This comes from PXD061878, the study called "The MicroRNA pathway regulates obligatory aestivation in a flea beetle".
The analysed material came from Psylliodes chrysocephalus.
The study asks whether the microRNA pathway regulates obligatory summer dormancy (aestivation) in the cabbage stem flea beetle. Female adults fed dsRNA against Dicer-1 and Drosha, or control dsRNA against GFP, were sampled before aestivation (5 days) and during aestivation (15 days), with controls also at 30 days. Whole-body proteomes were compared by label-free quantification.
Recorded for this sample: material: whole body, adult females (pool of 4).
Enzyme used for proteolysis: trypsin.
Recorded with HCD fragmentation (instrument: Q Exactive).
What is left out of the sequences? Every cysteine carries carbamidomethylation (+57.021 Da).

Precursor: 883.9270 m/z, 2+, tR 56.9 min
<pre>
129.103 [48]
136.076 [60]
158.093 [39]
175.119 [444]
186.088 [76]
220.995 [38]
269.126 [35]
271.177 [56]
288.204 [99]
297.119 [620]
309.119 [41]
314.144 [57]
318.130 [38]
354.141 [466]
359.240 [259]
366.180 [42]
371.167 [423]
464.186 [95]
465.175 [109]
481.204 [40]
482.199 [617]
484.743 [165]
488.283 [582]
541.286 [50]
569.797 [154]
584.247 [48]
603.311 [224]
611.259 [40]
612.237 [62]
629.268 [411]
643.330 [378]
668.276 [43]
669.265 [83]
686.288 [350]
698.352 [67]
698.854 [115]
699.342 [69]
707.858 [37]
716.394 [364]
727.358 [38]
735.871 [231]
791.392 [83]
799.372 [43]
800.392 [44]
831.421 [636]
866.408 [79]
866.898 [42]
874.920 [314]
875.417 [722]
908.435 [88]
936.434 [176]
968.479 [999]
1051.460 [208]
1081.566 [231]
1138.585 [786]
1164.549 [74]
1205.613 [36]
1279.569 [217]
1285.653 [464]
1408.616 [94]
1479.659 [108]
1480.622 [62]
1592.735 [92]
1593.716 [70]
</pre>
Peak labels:
| m/z | ion |
|---|---|
| 968.479 | y(8) |
| 1138.585 | y(10) |
| 875.417 | precursor-NH3 2+ |
| 831.421 | y(7) |
| 297.119 | b(3) |
| 482.199 | b(5) |
| 488.283 | y(4) |
| 354.141 | b(4) |
| 1285.653 | y(11) |
| 175.119 | y(1) |
| 371.167 | int(GQGQ) |
| 629.268 | b(6) |
| 643.330 | y(11) 2+ |
| 716.394 | y(6) |
| 686.288 | b(7) |
| 874.920 | precursor-H2O 2+ |
| 359.240 | y(3) |
| 1081.566 | y(9) |
| 735.871 | y(13) 2+ |
| 603.311 | y(5) |
| 1279.569 | b(12) |
| 1051.460 | b(10) |
| 936.434 | b(9) |
| 484.743 | y(8) 2+ |
| 569.797 | y(10) 2+ |
| 465.175 | b(5)-NH3 |
| 1479.659 | b(14) |
| 288.204 | y(2) |
| 464.186 | b(5)-H2O |
| 1408.616 | b(13) |
| 1592.735 | b(15) |
| 908.435 | a(9) |
| 791.392 | y(14)-NH3 2+ |
| 669.265 | b(7)-NH3 |
| 186.088 | int(GQ) |
| 1164.549 | b(11) |
| 698.352 | y(12)-H2O 2+ |
| 612.237 | b(6)-NH3 |
| 314.144 | int(QGQ) |
| 271.177 | y(2)-NH3 |
| 541.286 | y(9) 2+ |
| 668.276 | b(7)-H2O |
| 799.372 | b(8) |
| 366.180 | int(LHD) |
| 481.204 | int(HDLD) |
| 611.259 | b(6)-H2O |
| 158.093 | y(1)-NH3 |
| 727.358 | y(13)-NH3 2+ |
| 269.126 | a(3) |
Peptide: [Gln->pyro-Glu]-QGQGQFGLHDLDEAIR (almost certain, 99%)
Modifications: cyclisation to pyroglutamate on the N-terminus; Chemical formula: C76H115N23O26; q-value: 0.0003; Protein: GH18 domain-containing protein (PSYICH_LOCUS14919, A0A9P0D8C6); Protein's organism: Psylliodes chrysocephalus; Precursor neutral mass: 1765.839 Da